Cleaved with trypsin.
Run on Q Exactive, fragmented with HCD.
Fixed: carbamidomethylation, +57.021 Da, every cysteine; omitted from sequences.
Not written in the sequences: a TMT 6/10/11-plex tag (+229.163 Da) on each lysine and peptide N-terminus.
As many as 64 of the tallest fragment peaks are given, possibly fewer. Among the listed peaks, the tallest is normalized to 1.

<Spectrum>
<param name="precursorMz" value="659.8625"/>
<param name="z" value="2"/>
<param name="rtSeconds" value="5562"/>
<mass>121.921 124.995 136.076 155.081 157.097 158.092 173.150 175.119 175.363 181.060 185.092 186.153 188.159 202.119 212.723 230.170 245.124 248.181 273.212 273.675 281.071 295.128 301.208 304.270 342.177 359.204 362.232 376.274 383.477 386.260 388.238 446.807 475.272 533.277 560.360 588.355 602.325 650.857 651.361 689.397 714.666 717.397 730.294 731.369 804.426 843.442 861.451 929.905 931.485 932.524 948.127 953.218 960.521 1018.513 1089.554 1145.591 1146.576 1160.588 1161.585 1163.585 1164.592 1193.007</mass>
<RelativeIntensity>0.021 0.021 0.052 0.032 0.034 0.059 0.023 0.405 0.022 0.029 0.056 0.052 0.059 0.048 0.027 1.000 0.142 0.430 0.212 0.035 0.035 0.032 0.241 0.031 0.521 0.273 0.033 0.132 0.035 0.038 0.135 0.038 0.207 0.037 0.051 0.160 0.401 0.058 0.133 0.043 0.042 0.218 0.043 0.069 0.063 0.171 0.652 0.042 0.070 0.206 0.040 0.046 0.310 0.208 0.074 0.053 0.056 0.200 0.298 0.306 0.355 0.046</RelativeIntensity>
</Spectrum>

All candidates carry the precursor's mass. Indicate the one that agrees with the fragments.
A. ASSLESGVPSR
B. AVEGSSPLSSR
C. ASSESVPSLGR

The peptide is ASSLESGVPSR (A).

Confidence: very strong
Interpreted peaks:
- 175.119: y1
- 359.204: y3
- 602.325: y6
- 731.369: y7
- 931.485: y9
- 1018.513: y10
- 301.208: b1
- 388.238: b2
- 475.272: b3
- 588.355: b4
- 717.397: b5
- 804.426: b6
- 861.451: b7
- 960.521: b8
- 158.092: y1-NH3
- 245.124: y2-NH3
- 342.177: y3-NH3
- 843.442: b7-H2O
- 273.212: a1
- 560.360: a4
- 932.524: a8
- 650.857: precursor-H2O 2+
- 157.097: internal GV
- 185.092: internal PS
- 230.170: whole tag